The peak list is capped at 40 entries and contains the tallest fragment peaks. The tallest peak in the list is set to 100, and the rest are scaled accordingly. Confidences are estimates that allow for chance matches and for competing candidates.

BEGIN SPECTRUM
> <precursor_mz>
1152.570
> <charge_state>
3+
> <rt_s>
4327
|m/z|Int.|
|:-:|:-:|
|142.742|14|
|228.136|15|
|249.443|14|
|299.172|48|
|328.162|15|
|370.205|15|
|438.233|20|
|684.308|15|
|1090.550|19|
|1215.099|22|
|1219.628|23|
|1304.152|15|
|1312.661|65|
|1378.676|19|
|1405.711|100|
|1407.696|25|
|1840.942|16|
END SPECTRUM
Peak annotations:
- y13, 1405.711
- y24^2, 1312.661
- b3, 299.172
- y4, 438.233
- y10, 1090.550
- y17, 1840.942
- int NAAA, 328.162
- y24-NH3^2, 1304.152
- b2, 228.136
- b7-NH3, 684.308
- b4, 370.205
ID: LNAAAEMMPVSWNTVANLHPFAPAEQVQGYAK
Confidence: 0.90
Alternative assignments: none found
Modified residues: none
Calculated monoisotopic mass: 3454.6802 Da
Explained intensity: 75%
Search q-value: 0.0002
Species: Brucella abortus
Observed mass: 3454.688 Da
Residues whose order the peaks leave open: L1-N2, A5-M8, P9-V15, A16-H19, P20-A22, P23-Q28, G29-K32

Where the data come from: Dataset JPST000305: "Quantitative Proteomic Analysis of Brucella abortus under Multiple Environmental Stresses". Sample organism: Brucella abortus. The proteins had been digested by trypsin. The data come from Q Exactive.